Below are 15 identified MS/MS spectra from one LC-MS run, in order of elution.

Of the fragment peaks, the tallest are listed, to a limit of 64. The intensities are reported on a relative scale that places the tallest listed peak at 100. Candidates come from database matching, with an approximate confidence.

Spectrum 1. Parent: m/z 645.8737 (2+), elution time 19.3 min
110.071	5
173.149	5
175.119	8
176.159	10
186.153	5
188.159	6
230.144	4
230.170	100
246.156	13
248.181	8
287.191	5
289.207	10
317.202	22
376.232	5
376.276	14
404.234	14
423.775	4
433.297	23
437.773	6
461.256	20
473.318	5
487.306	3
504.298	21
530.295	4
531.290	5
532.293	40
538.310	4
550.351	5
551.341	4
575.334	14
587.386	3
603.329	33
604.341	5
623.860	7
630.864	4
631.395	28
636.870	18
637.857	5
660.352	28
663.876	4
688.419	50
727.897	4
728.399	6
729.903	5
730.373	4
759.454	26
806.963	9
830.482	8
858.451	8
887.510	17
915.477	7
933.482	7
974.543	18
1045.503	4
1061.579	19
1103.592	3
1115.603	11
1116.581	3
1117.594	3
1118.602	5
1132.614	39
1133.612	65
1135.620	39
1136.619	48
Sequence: [+229.1629]-SSGAAGPTGK[+229.1629] (prob. 0.99)
Assigned peaks:
230.170 → intact tag
289.207 → a1
317.202 → b1
376.276 → y1
404.234 → b2
433.297 → y2
461.256 → b3
504.298 → a4
532.293 → b4
575.334 → a5
603.329 → b5
631.395 → y4
636.870 → prec-H2O(2+)
660.352 → b6
688.419 → y5
759.454 → y6
858.451 → b8
887.510 → y8
915.477 → b9
974.543 → y9

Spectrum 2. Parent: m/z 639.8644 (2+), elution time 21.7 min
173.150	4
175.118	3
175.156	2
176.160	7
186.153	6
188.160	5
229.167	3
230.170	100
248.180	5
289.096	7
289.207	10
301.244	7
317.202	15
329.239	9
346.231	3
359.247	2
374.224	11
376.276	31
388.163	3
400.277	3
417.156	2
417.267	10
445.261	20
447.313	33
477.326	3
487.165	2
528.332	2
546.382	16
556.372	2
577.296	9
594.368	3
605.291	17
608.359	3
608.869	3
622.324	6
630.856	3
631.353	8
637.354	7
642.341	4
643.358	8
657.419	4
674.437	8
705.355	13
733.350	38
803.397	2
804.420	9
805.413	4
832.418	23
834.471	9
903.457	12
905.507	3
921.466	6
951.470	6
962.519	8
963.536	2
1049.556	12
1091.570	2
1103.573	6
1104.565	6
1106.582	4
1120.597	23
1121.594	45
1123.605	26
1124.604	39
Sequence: [+229.1629]-SGAC[+57.0215]QVAK[+229.1629] (prob. 0.99)
Assigned peaks:
230.170 → intact tag
289.096 → int(GAC[+57.0215])
289.207 → a1
317.202 → b1
346.231 → a2
359.247 → y1-NH3
374.224 → b2
376.276 → y1
388.163 → int(C[+57.0215]QV)
417.156 → int(GAC[+57.0215]Q)
417.267 → a3
445.261 → b3
447.313 → y2
546.382 → y3
577.296 → a4
605.291 → b4
630.856 → prec-H2O(2+)
631.353 → prec-NH3(2+)
657.419 → y4-NH3
674.437 → y4
705.355 → a5
733.350 → b5
804.420 → a6
832.418 → b6
834.471 → y5
903.457 → b7
905.507 → y6

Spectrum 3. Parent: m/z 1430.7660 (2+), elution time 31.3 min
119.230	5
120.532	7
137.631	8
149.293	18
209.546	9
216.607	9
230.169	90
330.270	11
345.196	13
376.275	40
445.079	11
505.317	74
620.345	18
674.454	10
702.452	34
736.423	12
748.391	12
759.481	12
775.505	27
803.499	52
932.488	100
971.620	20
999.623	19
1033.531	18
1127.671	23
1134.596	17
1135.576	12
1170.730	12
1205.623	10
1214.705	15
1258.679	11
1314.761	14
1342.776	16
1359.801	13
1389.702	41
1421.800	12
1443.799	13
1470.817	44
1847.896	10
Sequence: [+229.1629]-DK[+229.1629]TPVQSQQPSATTPSGADEK[+229.1629] with an M+1 precursor (prob. 0.99)
Assigned peaks:
230.169 → intact tag
345.196 → b1
376.275 → y1
505.317 → y2
620.345 → y3
674.454 → a2
702.452 → b2
775.505 → a3
803.499 → b3
932.488 → y7
971.620 → a5
999.623 → b5
1033.531 → y8
1127.671 → b6
1205.623 → y10
1214.705 → b7
1342.776 → b8
1389.702 → y12
1470.817 → b9

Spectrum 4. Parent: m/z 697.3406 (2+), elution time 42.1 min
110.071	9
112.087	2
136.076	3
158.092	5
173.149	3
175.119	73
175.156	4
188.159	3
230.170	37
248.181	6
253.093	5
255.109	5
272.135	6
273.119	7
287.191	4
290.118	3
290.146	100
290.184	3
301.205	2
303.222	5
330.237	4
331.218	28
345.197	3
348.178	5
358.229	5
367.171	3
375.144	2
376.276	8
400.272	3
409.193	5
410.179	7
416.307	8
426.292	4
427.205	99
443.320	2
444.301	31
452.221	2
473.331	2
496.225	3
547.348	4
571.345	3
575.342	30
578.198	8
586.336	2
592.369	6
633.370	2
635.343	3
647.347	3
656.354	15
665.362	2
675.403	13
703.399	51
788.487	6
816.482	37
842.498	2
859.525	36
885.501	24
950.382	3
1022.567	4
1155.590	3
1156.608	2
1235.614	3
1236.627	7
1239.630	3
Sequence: [+229.1629]-TIMQLC[+47.9847]HDR (prob. 0.90)
Assigned peaks:
110.071 → imm. H
112.087 → imm. R-NH3
158.092 → y1-NH3
175.119 → y1
230.170 → intact tag
253.093 → int(HD)
272.135 → y2-H2O
273.119 → y2-NH3
290.146 → y2
303.222 → a1
331.218 → b1
409.193 → y3-H2O
416.307 → a2
426.292 → b2-H2O
427.205 → y3
444.301 → b2
547.348 → a3
575.342 → b3
578.198 → y4
675.403 → a4
703.399 → b4
788.487 → a5
816.482 → b5
950.382 → y7

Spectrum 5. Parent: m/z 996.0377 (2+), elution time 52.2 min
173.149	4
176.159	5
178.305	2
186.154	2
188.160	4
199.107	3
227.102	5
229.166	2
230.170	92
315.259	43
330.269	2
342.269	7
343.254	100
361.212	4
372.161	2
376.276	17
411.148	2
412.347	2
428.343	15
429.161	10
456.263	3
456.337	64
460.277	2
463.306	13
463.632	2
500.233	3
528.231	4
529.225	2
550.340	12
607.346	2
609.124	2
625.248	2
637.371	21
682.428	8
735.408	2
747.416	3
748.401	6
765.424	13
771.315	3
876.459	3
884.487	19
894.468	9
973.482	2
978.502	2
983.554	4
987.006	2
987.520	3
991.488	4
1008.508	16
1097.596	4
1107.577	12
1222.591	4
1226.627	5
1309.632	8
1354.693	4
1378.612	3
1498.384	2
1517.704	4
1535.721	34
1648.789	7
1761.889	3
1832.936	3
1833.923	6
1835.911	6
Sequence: [+229.1629]-LLPESDVNEQSSSK[+229.1629] (prob. 0.99)
Assigned peaks:
199.107 → int(PE-CO)
227.102 → int(PE)
230.170 → intact tag
315.259 → a1
343.254 → b1
376.276 → y1
428.343 → a2
429.161 → int(PESD)
456.337 → b2
463.306 → y2
550.340 → y3
637.371 → y4
682.428 → b4
747.416 → y5-H2O
748.401 → y5-NH3
765.424 → y5
876.459 → y6-H2O
884.487 → b6
894.468 → y6
983.554 → b7
987.520 → prec-NH3(2+)
991.488 → y7-NH3
1008.508 → y7
1097.596 → b8
1107.577 → y8
1222.591 → y9
1226.627 → b9
1309.632 → y10
1354.693 → b10
1517.704 → y12-H2O
1535.721 → y12
1648.789 → y13

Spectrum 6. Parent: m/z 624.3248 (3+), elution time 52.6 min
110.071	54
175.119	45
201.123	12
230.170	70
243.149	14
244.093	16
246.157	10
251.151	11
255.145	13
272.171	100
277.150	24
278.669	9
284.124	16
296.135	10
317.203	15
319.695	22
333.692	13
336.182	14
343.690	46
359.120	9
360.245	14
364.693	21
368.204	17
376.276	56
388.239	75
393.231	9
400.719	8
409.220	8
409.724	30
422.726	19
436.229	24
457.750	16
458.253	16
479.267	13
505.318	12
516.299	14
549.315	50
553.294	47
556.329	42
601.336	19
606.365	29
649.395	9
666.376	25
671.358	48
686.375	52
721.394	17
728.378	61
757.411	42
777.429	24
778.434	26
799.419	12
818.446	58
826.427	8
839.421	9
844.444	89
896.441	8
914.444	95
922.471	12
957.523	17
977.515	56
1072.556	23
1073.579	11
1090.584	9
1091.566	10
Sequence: [+229.1629]-SAPADGADLSAHLW[+3.9949]AR (prob. 0.90)
Assigned peaks:
110.071 → imm. H
175.119 → y1
201.123 → int(LS)
230.170 → intact tag
244.093 → int(ADG)
246.157 → y2
251.151 → int(HL)
284.124 → int(PAD)
296.135 → int(SAH)
317.203 → b1
343.690 → y5(2+)
359.120 → int(DGAD)
360.245 → a2
388.239 → b2
409.220 → int(LSAH)
422.726 → y7(2+)
436.229 → y3
479.267 → y8(2+)
549.315 → y4
556.329 → b4
671.358 → b5
686.375 → y5
728.378 → b6
757.411 → y6
799.419 → b7
826.427 → y7-H2O
844.444 → y7
914.444 → b8
957.523 → y8
1072.556 → y9

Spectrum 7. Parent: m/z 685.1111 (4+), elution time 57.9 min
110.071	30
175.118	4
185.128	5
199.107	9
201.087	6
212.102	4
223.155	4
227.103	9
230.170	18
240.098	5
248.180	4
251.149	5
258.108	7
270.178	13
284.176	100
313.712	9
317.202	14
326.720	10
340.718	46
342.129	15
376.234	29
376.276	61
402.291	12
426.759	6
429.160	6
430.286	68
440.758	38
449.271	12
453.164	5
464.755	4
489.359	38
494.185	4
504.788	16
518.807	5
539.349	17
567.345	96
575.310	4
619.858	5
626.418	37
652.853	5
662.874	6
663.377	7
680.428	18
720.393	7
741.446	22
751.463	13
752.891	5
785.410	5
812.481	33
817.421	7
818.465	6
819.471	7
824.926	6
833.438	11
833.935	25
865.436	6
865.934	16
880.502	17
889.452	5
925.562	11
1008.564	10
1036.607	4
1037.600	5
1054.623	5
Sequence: [+229.1629]-SIHLAEQPEDSTM[+15.9949]QLADHIK[+229.1629] (prob. 0.95) / [+229.1629]-SIHLAEQP[+15.9949]EDSTMQLADHIK[+229.1629] (prob. 0.05)
Assigned peaks under the best match:
110.071 → imm. H
185.128 → int(LA)
199.107 → int(PE-CO)
201.087 → int(AE)
223.155 → int(IH-CO)
227.103 → int(PE)
230.170 → intact tag
240.098 → int(EQ-H2O)
251.149 → int(IH)
258.108 → int(EQ)
284.176 → b3(2+)
313.712 → y3(2+)
317.202 → b1
340.718 → b4(2+)
342.129 → int(PED)
376.234 → b5(2+)
376.276 → y1
402.291 → a2
429.160 → int(PEDS)
430.286 → b2
440.758 → b6(2+)
489.359 → y2
504.788 → b7(2+)
518.807 → y7-NH3(2+)
539.349 → a3
567.345 → b3
626.418 → y3
680.428 → b4
741.446 → y4
751.463 → b5
812.481 → y5
833.438 → y13-CH4SO(2+)
865.436 → y13(2+)
880.502 → b6
925.562 → y6
1008.564 → b7
1036.607 → y7-NH3

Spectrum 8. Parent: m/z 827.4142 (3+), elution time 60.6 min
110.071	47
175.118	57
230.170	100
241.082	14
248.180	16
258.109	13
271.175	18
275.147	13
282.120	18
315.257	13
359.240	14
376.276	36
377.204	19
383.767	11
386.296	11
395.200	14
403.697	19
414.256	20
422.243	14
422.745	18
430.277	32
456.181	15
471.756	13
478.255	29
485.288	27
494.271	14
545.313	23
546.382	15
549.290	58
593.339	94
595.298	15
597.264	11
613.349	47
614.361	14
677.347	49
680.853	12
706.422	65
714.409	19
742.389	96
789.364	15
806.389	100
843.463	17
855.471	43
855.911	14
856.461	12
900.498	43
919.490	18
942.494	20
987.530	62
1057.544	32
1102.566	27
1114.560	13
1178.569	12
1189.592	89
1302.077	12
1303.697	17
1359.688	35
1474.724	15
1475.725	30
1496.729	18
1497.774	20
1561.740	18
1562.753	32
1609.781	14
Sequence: [+229.1629]-M[+15.9949]TAQELSN[+0.9840]GISDSGHLYAALR (prob. 0.90)
Assigned peaks:
110.071 → imm. H
175.118 → y1
230.170 → intact tag
258.109 → int(QE)
271.175 → y2-NH3
282.120 → int(SGH)
359.240 → y3
377.204 → b1
395.200 → int(SGHL)
414.256 → b2-CH4SO
422.243 → y7(2+)
430.277 → y4
478.255 → b2
485.288 → b3-CH4SO
494.271 → y9(2+)
549.290 → b3
593.339 → y5
595.298 → y11(2+)
613.349 → b4-CH4SO
677.347 → b4
706.422 → y6
742.389 → b5-CH4SO
789.364 → b5-NH3
806.389 → b5
855.471 → b6-CH4SO
900.498 → y8
987.530 → y9
1102.566 → y10
1114.560 → b9-CH4SO
1178.569 → b9
1189.592 → y11
1359.688 → y13
1474.724 → y14
1561.740 → y15
1562.753 → y15+i

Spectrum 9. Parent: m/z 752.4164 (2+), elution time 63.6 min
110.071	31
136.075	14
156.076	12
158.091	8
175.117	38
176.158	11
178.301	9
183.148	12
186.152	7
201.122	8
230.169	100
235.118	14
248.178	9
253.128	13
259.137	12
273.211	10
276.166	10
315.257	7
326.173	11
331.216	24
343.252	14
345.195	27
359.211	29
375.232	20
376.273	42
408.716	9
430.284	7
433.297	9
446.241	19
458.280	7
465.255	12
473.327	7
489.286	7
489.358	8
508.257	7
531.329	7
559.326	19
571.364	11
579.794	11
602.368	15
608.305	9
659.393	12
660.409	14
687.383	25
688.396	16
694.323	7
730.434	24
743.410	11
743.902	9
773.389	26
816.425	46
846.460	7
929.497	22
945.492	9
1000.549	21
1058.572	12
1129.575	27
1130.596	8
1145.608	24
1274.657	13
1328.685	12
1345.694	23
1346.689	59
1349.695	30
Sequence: [+229.1629]-ESLQQ[+0.9840]LAEVTR (prob. 0.98)
Assigned peaks:
158.091 → y1-NH3
175.117 → y1
230.169 → intact tag
259.137 → y2-NH3
276.166 → y2
331.216 → a1
359.211 → b1
375.232 → y3
446.241 → b2
531.329 → a3
559.326 → b3
659.393 → a4
687.383 → b4
688.396 → y6
743.410 → prec-H2O(2+)
743.902 → prec-NH3(2+)
816.425 → b5
929.497 → b6
945.492 → y8
1000.549 → b7
1058.572 → y9
1129.575 → b8
1145.608 → y10

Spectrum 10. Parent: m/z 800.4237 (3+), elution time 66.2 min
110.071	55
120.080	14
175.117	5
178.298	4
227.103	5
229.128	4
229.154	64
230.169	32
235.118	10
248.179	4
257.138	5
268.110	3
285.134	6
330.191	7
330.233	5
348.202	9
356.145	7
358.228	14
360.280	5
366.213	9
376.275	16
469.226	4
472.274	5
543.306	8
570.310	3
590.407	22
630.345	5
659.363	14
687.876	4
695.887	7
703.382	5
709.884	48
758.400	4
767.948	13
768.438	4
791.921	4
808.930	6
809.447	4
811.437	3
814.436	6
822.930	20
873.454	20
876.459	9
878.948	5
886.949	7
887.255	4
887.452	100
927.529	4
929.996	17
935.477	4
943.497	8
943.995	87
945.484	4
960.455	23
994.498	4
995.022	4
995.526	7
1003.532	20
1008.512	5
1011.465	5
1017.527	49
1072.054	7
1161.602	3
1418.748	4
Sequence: [+229.1629]-QGGASQSDK[+229.1629]TPEELFHPL (prob. 0.99)
Assigned peaks:
110.071 → imm. H
120.080 → imm. F
227.103 → int(PE)
229.154 → y2
230.169 → intact tag
235.118 → int(HP)
257.138 → int(FH-CO)
285.134 → int(FH)
330.233 → a1
348.202 → y3-H2O
356.145 → int(PEE)
358.228 → b1
366.213 → y3
469.226 → int(PEEL)
472.274 → b3
543.306 → b4
630.345 → b5
659.363 → b9(2+)
709.884 → b10(2+)
758.400 → b6
822.930 → b12(2+)
876.459 → y13-H2O(2+)
878.948 → b13-NH3(2+)
887.452 → b13(2+)
935.477 → b14-NH3(2+)
943.995 → b14(2+)
960.455 → b8
1008.512 → b15-H2O(2+)
1017.527 → b15(2+)
1418.748 → b10

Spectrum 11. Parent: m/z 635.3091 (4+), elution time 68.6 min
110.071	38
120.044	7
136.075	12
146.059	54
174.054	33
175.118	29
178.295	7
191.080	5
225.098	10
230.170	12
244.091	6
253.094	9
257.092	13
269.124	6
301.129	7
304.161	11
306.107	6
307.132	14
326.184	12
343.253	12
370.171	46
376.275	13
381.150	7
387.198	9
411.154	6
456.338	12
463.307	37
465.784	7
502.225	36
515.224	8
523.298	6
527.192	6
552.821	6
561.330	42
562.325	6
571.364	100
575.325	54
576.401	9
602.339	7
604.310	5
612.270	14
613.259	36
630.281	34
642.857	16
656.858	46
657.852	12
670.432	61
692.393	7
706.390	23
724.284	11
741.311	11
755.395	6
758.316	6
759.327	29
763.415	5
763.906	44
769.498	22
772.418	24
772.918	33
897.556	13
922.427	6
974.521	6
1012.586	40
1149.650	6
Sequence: [+229.1629]-IIDVVQDHYVDWEQDM[+15.9949]ER with an M+3 precursor (prob. 0.95)
Assigned peaks:
110.071 → imm. H
136.075 → imm. Y
175.118 → y1
225.098 → int(DH-CO)
230.170 → intact tag
244.091 → int(QD)
253.094 → int(DH)
301.129 → int(HY)
304.161 → y2
343.253 → b1
381.150 → int(QDH)
387.198 → y3-CH4SO
456.338 → b2
502.225 → y4-CH4SO
515.224 → int(DHYV)
571.364 → b3
575.325 → b8(2+)
630.281 → y5-CH4SO
656.858 → b9(2+)
670.432 → b4
706.390 → b10(2+)
755.395 → b11-NH3(2+)
759.327 → y6-CH4SO
763.906 → b11(2+)
769.498 → b5
897.556 → b6
1012.586 → b7
1149.650 → b8

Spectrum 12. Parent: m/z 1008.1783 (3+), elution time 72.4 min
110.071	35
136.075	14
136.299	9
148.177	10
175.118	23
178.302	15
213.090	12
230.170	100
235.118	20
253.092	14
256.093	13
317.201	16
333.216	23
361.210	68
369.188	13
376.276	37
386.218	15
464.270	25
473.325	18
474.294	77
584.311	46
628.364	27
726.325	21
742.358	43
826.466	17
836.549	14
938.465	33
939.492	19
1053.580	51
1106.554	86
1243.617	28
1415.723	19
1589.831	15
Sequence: [+229.1629]-MLPGPTLNPVEDGLDHPAPGAEPTPNR with an M+1 precursor (prob. 0.90)
Assigned peaks:
110.071 → imm. H
175.118 → y1
230.170 → intact tag
235.118 → int(HP)
253.092 → int(DH)
333.216 → a1
361.210 → b1
369.188 → y3-NH3
386.218 → y3
474.294 → b2
584.311 → y5
628.364 → b4
826.466 → b6
938.465 → y9
1053.580 → b8
1106.554 → y11
1243.617 → y12

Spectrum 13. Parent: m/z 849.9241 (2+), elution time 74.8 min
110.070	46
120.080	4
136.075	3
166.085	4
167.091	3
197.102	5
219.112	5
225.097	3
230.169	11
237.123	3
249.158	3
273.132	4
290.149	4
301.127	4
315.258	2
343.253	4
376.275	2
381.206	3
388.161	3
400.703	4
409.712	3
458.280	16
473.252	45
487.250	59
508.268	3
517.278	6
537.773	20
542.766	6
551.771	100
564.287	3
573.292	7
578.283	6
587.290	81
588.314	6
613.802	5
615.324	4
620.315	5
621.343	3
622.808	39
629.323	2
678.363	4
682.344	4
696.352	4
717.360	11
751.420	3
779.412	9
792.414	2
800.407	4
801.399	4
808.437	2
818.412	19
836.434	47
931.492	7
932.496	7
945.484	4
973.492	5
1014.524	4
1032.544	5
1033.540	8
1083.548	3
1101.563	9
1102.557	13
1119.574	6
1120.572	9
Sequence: [+229.1629]-IDYGTGHEAAFAAF (prob. 0.90)
Assigned peaks:
110.070 → imm. H
120.080 → imm. F
136.075 → imm. Y
166.085 → y1
219.112 → y2-H2O
230.169 → intact tag
237.123 → y2
290.149 → y3-H2O
315.258 → a1
343.253 → b1
458.280 → b2
487.250 → b7(2+)
542.766 → b8-H2O(2+)
551.771 → b8(2+)
578.283 → b9-H2O(2+)
587.290 → b9(2+)
613.802 → b10-H2O(2+)
621.343 → b3
622.808 → b10(2+)
678.363 → b4
751.420 → a5
779.412 → b5
808.437 → a6
836.434 → b6
973.492 → b7

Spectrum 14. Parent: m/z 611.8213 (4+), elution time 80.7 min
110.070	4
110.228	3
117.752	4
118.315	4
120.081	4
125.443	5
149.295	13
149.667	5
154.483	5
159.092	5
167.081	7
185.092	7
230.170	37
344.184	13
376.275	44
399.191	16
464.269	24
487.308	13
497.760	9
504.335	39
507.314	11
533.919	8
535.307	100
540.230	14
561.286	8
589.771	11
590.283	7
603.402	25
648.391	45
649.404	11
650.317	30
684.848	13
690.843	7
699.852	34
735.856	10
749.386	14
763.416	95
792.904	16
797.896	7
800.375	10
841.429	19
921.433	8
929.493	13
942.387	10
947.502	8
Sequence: [+229.1629]-YAAIDPSVVSAEELEVQK[+229.1629] + a calcium ion in place of two protons (+37.947 Da) (site open) (prob. 0.90)
Assigned peaks:
167.081 → int(PS-H2O)
185.092 → int(PS)
230.170 → intact tag
376.275 → y1
464.269 → b2
487.308 → y2-NH3
504.335 → y2
507.314 → a3
535.307 → b3
603.402 → y3
648.391 → b4
650.317 → y9(2+)
690.843 → y10-H2O(2+)
699.852 → y10(2+)
749.386 → y11(2+)
763.416 → b5
792.904 → y12(2+)
841.429 → y13(2+)
929.493 → b7-H2O
947.502 → b7

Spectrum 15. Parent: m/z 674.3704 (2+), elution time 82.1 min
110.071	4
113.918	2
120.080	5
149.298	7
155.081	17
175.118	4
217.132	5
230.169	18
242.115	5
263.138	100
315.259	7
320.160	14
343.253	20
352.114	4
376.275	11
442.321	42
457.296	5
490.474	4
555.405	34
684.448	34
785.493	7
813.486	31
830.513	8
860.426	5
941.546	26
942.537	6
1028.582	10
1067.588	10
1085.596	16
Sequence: [+229.1629]-LVIEEQSGPF (prob. 0.99)
Assigned peaks:
120.080 → imm. F
155.081 → int(GP)
230.169 → intact tag
263.138 → y2
315.259 → a1
320.160 → y3
343.253 → b1
442.321 → b2
555.405 → b3
684.448 → b4
785.493 → a5
813.486 → b5
941.546 → b6
1028.582 → b7
1067.588 → b8-H2O
1085.596 → b8

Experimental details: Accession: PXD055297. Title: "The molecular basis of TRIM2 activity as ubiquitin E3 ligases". Species listed for the study: Homo sapiens and Mus musculus. The study identifies ubiquitination substrates of the E3 ligase TRIM2 with ubiquitin-specific proximity labelling and TMT proteomics in transfected HEK293-T cells, maps TMEM106B ubiquitination sites and interactors, and profiles the full proteome of wild type versus TRIM2/TRIM3 double knockout mouse stem cell-derived neurons. Conditions of this sample: method: TMT isobaric labelling, high pH reversed-phase fractionation, nanoLC-MS/MS DDA; fraction: fraction 10. The proteins had been digested by trypsin. Fragmentation by HCD.